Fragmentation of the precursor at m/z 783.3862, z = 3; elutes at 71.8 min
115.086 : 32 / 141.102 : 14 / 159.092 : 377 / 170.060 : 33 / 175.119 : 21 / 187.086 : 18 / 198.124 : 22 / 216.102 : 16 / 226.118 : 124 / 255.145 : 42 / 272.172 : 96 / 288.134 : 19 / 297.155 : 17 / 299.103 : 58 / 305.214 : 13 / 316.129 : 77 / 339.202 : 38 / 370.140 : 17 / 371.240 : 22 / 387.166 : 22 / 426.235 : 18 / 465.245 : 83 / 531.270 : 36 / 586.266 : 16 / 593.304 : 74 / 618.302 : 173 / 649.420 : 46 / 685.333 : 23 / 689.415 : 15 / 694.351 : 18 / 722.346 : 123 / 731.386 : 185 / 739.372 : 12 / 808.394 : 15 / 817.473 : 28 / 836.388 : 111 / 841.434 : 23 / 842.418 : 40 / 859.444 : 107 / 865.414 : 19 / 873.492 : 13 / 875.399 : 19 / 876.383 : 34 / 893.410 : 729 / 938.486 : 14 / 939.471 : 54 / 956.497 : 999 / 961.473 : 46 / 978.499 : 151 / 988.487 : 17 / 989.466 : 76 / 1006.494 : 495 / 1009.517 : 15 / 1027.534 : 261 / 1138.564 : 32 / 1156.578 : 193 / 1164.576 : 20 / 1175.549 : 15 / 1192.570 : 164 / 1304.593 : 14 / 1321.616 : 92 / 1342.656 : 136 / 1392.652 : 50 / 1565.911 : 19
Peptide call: [TMTpro]-C[Carbamidomethyl]QENGLWEAPQISC[Carbamidomethyl]VPR
Assignment confidence: secure
Modified residues: a TMTpro tag on the N-terminus, carbamidomethylation on C1 and carbamidomethylation on C14
Elemental formula: C94[13C]7H159N27[15N]2O31S2
Calculated monoisotopic mass: 2347.1374 Da
Matched intensity: 94%
Cleavages seen: 16 of 16
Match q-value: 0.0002
Protein: Brevican core protein (Bcan, P55068)
Protein positions: 834-850
Neutral mass: 2347.137 Da
Order not shown by the fragments: none
Peak labels:
* 159.092 = W immonium
* 175.119 = y1
* 198.124 = int PQ-CO
* 226.118 = int PQ
* 255.145 = y2-NH3
* 272.172 = y2
* 288.134 = int WE-CO
* 297.155 = int APQ
* 305.214 = tag ion
* 316.129 = int WE
* 339.202 = int PQI
* 371.240 = y3
* 387.166 = int WEA
* 426.235 = int PQIS
* 465.245 = b1
* 531.270 = y4
* 586.266 = int PQISC[Carbamidomethyl]
* 593.304 = b2
* 618.302 = y5
* 685.333 = int PQISC[Carbamidomethyl]V
* 694.351 = a3
* 722.346 = b3
* 731.386 = y6
* 808.394 = a4
* 836.388 = b4
* 841.434 = y7-H2O
* 842.418 = y7-NH3
* 859.444 = y7
* 865.414 = a5
* 875.399 = b5-H2O
* 876.383 = b5-NH3
* 893.410 = b5
* 938.486 = y8-H2O
* 939.471 = y8-NH3
* 956.497 = y8
* 978.499 = a6
* 988.487 = b6-H2O
* 989.466 = b6-NH3
* 1006.494 = b6
* 1009.517 = y9-H2O
* 1027.534 = y9
* 1138.564 = y10-H2O
* 1156.578 = y10
* 1164.576 = a7
* 1175.549 = b7-NH3
* 1192.570 = b7
* 1304.593 = b8-NH3
* 1321.616 = b8
* 1342.656 = y11
* 1392.652 = b9

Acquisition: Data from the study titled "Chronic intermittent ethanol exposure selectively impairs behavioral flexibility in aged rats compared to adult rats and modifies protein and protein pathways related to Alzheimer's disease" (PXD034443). organism=Rattus norvegicus. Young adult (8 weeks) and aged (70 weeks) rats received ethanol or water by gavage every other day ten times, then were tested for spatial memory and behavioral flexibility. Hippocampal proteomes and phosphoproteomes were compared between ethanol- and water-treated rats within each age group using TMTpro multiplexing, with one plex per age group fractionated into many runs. Enzyme: trypsin. The instrument in this experiment was Q Exactive HF.